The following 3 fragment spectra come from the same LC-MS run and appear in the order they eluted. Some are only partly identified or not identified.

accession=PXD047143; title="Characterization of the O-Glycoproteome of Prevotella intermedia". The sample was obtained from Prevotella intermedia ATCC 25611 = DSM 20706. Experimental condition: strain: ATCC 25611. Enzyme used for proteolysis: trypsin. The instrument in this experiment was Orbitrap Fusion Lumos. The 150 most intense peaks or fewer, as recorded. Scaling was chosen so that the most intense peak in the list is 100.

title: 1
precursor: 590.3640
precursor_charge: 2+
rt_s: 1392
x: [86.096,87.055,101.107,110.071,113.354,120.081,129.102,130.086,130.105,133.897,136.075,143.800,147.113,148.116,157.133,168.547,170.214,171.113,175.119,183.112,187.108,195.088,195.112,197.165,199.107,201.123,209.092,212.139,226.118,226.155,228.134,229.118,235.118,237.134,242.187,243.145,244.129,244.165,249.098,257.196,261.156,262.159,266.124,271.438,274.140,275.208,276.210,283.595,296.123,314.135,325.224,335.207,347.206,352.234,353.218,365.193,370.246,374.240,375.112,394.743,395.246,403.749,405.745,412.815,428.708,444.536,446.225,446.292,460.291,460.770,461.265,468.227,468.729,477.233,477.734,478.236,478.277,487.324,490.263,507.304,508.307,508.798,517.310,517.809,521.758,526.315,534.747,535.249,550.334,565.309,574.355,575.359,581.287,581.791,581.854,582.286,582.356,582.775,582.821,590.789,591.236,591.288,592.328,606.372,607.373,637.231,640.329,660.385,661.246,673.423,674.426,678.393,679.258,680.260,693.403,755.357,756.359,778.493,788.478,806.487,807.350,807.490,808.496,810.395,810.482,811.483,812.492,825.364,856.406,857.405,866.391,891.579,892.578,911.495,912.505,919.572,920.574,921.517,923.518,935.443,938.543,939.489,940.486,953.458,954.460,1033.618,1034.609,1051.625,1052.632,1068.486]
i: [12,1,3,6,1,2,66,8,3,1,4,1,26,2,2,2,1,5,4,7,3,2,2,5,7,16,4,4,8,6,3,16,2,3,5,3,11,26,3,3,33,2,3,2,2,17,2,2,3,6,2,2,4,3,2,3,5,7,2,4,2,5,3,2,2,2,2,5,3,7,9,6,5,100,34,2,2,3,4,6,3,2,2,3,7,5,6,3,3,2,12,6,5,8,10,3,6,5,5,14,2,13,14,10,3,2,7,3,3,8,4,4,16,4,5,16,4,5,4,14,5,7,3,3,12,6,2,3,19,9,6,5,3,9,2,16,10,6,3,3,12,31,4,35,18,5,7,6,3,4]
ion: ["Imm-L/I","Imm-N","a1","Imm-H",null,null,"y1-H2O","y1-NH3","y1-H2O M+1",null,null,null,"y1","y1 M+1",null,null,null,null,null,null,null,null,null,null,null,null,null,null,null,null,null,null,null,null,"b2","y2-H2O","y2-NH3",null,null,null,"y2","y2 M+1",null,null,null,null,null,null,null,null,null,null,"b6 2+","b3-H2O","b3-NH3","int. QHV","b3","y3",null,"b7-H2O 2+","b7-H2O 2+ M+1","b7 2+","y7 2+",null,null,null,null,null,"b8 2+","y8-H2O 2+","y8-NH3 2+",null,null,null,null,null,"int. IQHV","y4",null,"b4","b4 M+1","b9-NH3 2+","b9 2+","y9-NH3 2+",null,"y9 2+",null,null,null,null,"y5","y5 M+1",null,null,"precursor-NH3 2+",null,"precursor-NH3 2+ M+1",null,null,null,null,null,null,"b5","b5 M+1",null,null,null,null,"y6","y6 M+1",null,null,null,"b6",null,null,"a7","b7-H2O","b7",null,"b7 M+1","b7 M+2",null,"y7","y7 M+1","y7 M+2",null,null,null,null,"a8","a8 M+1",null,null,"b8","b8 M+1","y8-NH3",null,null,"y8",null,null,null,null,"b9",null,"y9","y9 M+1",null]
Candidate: KIQHVSLINK
P(correct): 0.99
Precursor neutral mass: 1178.713 Da | Order not fixed by the main ion series: none

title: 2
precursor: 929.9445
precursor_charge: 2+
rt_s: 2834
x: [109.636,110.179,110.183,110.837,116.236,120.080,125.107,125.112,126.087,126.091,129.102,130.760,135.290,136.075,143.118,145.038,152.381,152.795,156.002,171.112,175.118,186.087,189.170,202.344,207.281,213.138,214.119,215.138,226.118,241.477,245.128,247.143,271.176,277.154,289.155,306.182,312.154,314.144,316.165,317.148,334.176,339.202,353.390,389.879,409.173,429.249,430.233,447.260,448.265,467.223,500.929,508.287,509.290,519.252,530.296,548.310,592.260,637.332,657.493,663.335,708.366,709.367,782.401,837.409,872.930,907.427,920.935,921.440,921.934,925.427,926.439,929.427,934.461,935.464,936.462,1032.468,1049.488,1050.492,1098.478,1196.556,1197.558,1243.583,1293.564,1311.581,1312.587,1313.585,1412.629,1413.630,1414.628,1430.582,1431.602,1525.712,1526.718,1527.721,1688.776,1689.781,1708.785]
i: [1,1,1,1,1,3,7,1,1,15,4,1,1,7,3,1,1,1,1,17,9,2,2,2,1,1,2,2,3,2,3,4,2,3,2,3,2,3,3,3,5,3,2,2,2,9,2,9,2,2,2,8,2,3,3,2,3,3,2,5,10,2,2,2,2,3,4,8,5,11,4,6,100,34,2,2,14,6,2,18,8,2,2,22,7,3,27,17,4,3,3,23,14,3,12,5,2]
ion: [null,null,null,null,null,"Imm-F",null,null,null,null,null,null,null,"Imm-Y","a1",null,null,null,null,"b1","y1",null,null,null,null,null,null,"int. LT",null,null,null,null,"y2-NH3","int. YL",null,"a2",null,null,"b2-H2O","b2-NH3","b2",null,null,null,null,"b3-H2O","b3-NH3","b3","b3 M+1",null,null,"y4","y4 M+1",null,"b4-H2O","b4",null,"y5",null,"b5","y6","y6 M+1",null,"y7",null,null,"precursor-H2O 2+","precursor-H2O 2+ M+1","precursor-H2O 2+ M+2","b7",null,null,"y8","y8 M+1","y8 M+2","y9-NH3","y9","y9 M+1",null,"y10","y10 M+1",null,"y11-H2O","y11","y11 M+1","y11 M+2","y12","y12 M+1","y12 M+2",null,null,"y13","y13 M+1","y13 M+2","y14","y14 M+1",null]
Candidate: [Acetyl]-KYLTDFDPEAEGYLR
P(correct): 0.90
Precursor neutral mass: 1857.874 Da | Order not fixed by the main ion series: G12-L14

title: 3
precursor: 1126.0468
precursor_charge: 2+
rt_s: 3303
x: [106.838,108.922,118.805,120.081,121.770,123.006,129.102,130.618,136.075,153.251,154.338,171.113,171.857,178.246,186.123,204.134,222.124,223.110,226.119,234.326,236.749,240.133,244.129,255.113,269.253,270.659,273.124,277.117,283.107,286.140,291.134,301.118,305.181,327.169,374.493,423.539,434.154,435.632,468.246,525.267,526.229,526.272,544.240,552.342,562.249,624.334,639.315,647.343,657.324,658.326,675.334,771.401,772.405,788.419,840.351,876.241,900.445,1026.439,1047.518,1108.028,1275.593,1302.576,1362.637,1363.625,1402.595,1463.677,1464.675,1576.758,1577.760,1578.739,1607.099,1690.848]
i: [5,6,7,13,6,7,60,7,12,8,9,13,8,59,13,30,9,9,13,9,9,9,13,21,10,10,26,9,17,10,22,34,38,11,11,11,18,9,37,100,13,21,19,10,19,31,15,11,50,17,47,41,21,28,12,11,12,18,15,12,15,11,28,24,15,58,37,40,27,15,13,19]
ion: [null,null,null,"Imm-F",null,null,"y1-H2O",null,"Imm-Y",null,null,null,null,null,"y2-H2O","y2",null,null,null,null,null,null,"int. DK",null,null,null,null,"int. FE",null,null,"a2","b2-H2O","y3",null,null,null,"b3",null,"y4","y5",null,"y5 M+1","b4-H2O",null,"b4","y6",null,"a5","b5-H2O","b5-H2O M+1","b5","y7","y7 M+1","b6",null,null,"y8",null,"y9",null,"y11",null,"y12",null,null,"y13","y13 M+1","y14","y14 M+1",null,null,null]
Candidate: [Acetyl]-EFDKLLTSNNFEFVGYTGK
P(correct): 0.70
Alternatives: anything else (confidence 0.30)
Precursor neutral mass: 2250.079 Da